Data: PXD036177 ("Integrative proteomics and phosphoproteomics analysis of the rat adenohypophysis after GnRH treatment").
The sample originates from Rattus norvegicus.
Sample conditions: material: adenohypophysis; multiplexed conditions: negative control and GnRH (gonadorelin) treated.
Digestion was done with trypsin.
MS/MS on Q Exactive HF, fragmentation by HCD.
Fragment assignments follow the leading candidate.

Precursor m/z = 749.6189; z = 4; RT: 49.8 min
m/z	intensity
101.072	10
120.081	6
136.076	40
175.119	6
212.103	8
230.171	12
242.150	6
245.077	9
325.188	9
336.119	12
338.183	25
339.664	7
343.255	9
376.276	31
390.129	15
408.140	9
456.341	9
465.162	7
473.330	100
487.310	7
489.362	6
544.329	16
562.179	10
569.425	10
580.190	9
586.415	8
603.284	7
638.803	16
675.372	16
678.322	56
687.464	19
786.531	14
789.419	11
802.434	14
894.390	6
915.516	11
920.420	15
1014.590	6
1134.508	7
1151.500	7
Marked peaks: 175.119 is y1 +R; 338.183 is y2 +Y; 678.322 is y6; 339.664 is y6^2; 894.390 is y8 +TD; 1151.500 is y10 +QE; 487.310 is b3 +(+229.16)-GSL; 544.329 is b4 +G; 675.372 is b5 +M; 789.419 is b6 +N; 101.072 is imm Q; 136.076 is imm Y; 230.171 is whole tag
Call: (+229.16)-GSLGMNC(+57.02)QQALQTLIQETDPGADYR (90%)
PTMs: a TMT 6/10/11-plex tag on the N-terminus and carbamidomethylation on C7
Elemental formula: C122[13C]4H204N35[15N]O44S2
Monoisotopic mass: 2994.4378 Da
Error: +2.9 ppm
Share of listed intensity explained: 36%
Cleavages seen: 9 of 24
Taxon: Rattus norvegicus
Order taken from the database: G1-L3, C7-I15, Q16-E17, T18-D19, P20-D23
Probable second peptide in the scan: (+229.16)-LALC(+57.02)DIVVDVGGEYNPQR, 3+, precursor 749.73. Ions: 802.434 is b5; 915.516 is b6; 920.420 is y8; 1014.590 is b7